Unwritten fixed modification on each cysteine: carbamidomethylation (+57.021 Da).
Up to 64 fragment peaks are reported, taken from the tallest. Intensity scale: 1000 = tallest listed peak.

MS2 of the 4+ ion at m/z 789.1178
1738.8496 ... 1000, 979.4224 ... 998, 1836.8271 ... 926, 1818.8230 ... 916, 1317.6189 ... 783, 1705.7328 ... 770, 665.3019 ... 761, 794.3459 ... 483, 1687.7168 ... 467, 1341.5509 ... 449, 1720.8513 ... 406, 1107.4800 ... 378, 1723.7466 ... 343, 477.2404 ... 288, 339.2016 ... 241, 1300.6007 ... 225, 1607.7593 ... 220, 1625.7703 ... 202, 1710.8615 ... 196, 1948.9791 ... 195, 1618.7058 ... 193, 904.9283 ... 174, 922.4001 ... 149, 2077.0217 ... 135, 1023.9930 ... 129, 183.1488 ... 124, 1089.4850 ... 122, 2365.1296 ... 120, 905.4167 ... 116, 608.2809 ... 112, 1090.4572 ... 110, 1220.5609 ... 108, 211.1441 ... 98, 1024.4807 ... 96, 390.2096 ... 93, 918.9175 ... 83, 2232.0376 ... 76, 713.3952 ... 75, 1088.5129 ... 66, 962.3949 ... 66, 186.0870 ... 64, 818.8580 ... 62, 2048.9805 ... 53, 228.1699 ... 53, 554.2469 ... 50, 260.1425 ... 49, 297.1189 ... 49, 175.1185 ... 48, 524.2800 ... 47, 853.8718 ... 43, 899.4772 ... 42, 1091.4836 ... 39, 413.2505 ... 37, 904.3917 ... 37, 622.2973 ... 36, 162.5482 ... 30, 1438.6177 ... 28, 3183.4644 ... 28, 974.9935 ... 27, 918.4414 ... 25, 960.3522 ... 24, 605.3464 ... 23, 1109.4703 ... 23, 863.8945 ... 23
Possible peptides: {"KMS(+79.97)FEGAEGRPAPPTSLPLQGQEGMSSQR": "99%"}
Modifications: phosphorylation on S3; Chemical formula: C129H210N39O47PS2; Calculated monoisotopic mass: 3152.4420 Da; Precursor mass error: +0.0 ppm; Matched intensity: 80%; Bonds covered: 17 of 28; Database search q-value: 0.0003; From protein: Protein prune homolog 2 (LOC113083900, A0A6P6NNN5); Position in protein: 47-75; Precursor neutral mass: 3152.442 Da; Stretches of unproven order: K1-M2, S3-E8, G9-A12, P14-T15, S27-Q28
Fragment ions: 1738.8496 is b17-H3PO4; 979.4224 is y9; 1836.8271 is b17; 1818.8230 is b17-H2O; 1317.6189 is y12; 1705.7328 is b16-H2O; 665.3019 is y6; 794.3459 is y7; 1341.5509 is b12; 1107.4800 is y10; 1723.7466 is b16; 477.2404 is y4; 339.2016 is PLQ internal; 1300.6007 is y12-NH3; 1625.7703 is b16-H3PO4; 1948.9791 is b19-H3PO4; 1618.7058 is b15-H2O; 922.4001 is y8; 1023.9930 is b19++; 183.1488 is LP-CO internal; 608.2809 is y5; 1090.4572 is y10-NH3; 1220.5609 is y11; 211.1441 is LP internal; 390.2096 is y3; 918.9175 is b17++; 2232.0376 is b21; 962.3949 is y9-NH3; 186.0870 is QG internal; 818.8580 is b15++; 554.2469 is y10++; 260.1425 is b2; 175.1185 is y1; 524.2800 is PLQGQ internal; 853.8718 is b16-NH3++; 904.3917 is y8-H2O; 622.2973 is b12-H3PO4++; 1438.6177 is b13; 974.9935 is b19-H3PO4++; 960.3522 is b8

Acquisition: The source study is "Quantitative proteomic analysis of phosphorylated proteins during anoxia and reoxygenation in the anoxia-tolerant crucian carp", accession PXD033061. Sample species: Carassius carassius. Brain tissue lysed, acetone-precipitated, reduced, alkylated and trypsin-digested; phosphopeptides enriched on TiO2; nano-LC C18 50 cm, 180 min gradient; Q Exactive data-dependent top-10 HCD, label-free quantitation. Protease used: trypsin. Instrument of acquisition: Q Exactive.